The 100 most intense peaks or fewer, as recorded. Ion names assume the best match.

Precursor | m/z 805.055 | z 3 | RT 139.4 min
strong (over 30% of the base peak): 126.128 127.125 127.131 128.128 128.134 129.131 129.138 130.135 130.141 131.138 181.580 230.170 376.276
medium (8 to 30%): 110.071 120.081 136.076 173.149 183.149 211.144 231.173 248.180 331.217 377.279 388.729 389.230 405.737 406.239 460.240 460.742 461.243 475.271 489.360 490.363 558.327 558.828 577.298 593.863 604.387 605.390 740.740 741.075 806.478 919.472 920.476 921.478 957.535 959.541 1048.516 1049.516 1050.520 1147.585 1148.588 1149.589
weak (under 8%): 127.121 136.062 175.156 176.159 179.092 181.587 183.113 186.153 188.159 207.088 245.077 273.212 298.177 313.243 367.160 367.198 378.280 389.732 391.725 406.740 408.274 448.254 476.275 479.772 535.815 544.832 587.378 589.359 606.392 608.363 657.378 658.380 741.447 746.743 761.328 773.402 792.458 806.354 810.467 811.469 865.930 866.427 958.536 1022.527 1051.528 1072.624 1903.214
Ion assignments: y1 376.276, y2 489.360, y3 604.387, y4 741.447, b1 331.217, b3 475.271, y5-H3PO4 810.467, y5-H3PO4^2+ 405.737, y6-H3PO4 957.535, y7-H3PO4^2+ 535.815, b5-H3PO4 657.378, b7-H3PO4 919.472, b8-H3PO4 1048.516, b9-H3PO4 1147.585, Imm-H 110.071, Imm-F 120.081, intact tag 230.170, reporter ion 126.128, reporter ion 127.121, reporter ion 127.125, reporter ion 127.131, reporter ion 128.128, reporter ion 128.134, reporter ion 129.131, reporter ion 129.138, reporter ion 130.135, reporter ion 130.141, reporter ion 131.138, intact tag iso1 231.173, y1 iso1 377.279, y1 iso2 378.280, y5-H3PO4^2+ iso1 406.239, y5-H3PO4^2+ iso2 406.740, b3 iso1 476.275, y2 iso1 490.363, y5-H3PO4 iso1 811.469, y6-H3PO4 iso1 958.536, b9-H3PO4 iso1 1148.588, b9-H3PO4 iso2 1149.589
Interpretation: [TMT6plex]-TSGLS[Phospho]FDEVLFS[Phospho]HDIK[TMT6plex]
Estimated confidence: 99%
Modified residues: a TMT 6/10/11-plex tag on the N-terminus, phosphorylation on S5, phosphorylation on S12 and a TMT 6/10/11-plex tag on K16
Explained intensity: 63%
Bond coverage: 6 of 15
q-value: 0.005
Source protein: WD repeat-containing protein (PF3D7_0606600, C6KSR4)
Protein's organism: Plasmodium falciparum
Precursor neutral mass: 2412.143 Da

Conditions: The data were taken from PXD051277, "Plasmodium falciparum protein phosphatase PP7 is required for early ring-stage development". The sample derives from Plasmodium falciparum 3D7. The study examines the role of the calcium-dependent phosphatase PP7 in asexual blood-stage Plasmodium falciparum using a rapamycin-inducible DiCre gene disruption line. Schizonts from vehicle (DMSO) and rapamycin-treated PP7-HA:loxP parasites (five replicates each) were pooled into one TMT10plex set for phosphoproteomics, so each run mixes both conditions. Conditions of this sample: strain: 3D7 DiCre PP7-HA:loxP; material: schizonts (saponin-lysed parasite pellet); medium: RPMI 1640 with Albumax II in human erythrocytes; extract: SMOAC phosphopeptide enrichment, basic reversed-phase fractionation; tmt channels: vehicle (DMSO) vs rapamycin-induced PP7 disruption, 5 each; fraction: fraction 4. Peptides were produced with trypsin as the protease. Mass spectrometer Orbitrap Eclipse, fragmentation HCD.